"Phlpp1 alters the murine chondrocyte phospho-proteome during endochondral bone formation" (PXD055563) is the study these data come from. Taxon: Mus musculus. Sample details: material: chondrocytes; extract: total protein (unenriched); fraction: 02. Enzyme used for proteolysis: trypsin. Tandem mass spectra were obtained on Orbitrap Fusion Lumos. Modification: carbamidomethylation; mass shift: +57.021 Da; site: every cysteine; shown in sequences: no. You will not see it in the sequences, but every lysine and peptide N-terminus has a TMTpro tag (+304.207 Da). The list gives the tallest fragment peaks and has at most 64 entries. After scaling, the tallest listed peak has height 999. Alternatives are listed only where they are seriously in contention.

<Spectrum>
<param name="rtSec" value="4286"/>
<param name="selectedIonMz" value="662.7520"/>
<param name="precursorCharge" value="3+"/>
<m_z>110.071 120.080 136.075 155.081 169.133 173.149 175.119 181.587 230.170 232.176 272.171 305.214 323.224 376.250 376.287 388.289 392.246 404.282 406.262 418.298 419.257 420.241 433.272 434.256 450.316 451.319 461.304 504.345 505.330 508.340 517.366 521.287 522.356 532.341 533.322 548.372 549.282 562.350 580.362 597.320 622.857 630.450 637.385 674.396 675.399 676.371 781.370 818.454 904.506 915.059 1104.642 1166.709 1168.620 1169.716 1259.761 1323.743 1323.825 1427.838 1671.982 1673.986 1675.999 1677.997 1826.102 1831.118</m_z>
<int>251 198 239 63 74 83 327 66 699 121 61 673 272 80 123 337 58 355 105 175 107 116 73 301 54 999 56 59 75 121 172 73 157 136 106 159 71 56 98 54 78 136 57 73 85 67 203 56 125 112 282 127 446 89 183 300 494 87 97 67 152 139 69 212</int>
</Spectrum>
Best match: VLLTEENKK, moderate, 65% or VLLGETGKEK, very low, 15% or anything else, very low, 20%
More than one peptide fits the precursor and some of the fragments.
Observed mass: 1985.234 Da
Explained peaks (best match):
m/z 451.319: y1 +K
m/z 404.282: b1 +V
m/z 517.366: b2 +L
m/z 630.450: b3 +L
m/z 376.287: a1
m/z 305.214: intact tag